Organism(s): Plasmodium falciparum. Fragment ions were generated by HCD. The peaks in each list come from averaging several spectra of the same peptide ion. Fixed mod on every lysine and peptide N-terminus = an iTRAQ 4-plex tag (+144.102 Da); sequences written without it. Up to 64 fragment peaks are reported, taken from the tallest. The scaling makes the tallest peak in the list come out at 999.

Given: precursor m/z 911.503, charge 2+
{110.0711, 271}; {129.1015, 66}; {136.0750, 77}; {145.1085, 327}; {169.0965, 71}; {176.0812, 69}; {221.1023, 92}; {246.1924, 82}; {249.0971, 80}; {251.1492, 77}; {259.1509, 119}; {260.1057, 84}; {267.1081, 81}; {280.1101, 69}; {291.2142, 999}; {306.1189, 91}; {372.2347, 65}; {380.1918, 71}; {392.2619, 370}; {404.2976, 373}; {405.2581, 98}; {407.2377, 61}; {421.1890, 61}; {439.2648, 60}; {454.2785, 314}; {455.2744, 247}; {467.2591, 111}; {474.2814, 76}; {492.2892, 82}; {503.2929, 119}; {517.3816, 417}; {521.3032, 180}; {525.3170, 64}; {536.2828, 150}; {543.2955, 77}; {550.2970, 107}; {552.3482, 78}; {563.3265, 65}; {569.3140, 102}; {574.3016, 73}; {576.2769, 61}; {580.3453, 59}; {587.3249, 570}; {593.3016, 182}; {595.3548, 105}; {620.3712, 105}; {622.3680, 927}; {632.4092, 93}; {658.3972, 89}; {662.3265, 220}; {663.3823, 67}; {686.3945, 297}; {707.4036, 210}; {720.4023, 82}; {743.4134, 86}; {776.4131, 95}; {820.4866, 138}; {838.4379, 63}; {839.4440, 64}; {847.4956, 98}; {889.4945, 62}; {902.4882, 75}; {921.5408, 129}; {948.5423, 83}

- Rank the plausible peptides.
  {"NLTNVGMTTNDLLK": 0.99}

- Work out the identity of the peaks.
  - 291.2142: y1+ +K
- 404.2976: y2+ +L
- 517.3816: y3+ +L
- 632.4092: y4+ +D
- 847.4956: y6+ +TN
- 948.5423: y7+ +T
- 259.1509: b1+ +N
- 372.2347: b2+ +L
- 587.3249: b4+ +TN
- 686.3945: b5+ +V
- 743.4134: b6+ +G
- 455.2744: b3-H2O+
- 569.3140: b4-H2O+
- 658.3972: a5+
- 902.4882: precursor-H2O++
- 145.1085: cleaved tag

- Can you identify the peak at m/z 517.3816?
  The ion at m/z 517.3816 is y3+, corresponding to the last 3 residues (LLK), charge 1+.

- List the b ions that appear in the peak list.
  b1, b2, b4, b5 and b6.